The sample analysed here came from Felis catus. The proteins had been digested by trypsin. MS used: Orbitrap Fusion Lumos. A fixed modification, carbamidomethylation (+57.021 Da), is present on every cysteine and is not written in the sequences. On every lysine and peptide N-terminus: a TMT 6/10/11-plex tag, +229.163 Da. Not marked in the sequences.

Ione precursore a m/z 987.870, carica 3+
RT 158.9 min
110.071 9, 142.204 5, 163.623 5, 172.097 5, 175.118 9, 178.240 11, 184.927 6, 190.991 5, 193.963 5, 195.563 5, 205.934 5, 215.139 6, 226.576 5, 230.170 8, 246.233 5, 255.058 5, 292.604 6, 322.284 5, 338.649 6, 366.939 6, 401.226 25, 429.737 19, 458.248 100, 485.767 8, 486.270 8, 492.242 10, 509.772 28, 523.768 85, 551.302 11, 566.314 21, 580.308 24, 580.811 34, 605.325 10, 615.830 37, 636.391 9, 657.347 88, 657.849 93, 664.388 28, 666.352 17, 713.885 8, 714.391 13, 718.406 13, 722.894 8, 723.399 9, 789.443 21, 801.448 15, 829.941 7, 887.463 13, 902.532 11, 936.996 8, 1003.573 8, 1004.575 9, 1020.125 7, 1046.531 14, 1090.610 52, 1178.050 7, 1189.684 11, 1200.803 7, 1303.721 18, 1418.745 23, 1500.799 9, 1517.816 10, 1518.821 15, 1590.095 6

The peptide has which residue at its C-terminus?
R = arginine.

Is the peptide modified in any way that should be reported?
No modification to report.

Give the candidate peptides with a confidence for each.
YGTLHGGMIATLVDNVSTLALISTER
Confidence: 99%

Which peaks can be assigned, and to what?
| m/z | ion |
|---|---|
| 175.118 | y1+ |
| 492.242 | y4+ |
| 605.325 | y5+ |
| 718.406 | y6+ |
| 789.443 | y7+ |
| 902.532 | y8+ |
| 1003.573 | y9+ |
| 1090.610 | y10+ |
| 1189.684 | y11+ |
| 1303.721 | y12+ |
| 1418.745 | y13+ |
| 1517.816 | y14+ |
| 551.302 | b3+ |
| 664.388 | b4+ |
| 801.448 | b5+ |
| 401.226 | b5++ |
| 429.737 | b6++ |
| 458.248 | b7++ |
| 1046.531 | b8+ |
| 523.768 | b8++ |
| 580.308 | b9++ |
| 615.830 | b10++ |
| 666.352 | b11++ |
| 722.894 | b12++ |
| 829.941 | b14++ |
| 1500.799 | y14-NH3+ |
| 657.347 | b11-H2O++ |
| 713.885 | b12-H2O++ |
| 636.391 | a4+ |
| 215.139 | int. TL |
| 110.071 | H immonium |
| 230.170 | tag ion |
| 580.811 | b9++ 13C |
| 657.849 | b11-H2O++ 13C |
| 714.391 | b12-H2O++ 13C |
| 723.399 | b12++ 13C |
| 1004.575 | y9+ 13C |
| 1518.821 | y14+ 13C |

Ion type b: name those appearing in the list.
b3, b4, b5, b6, b7, b8, b9, b10, b11, b12 and b14.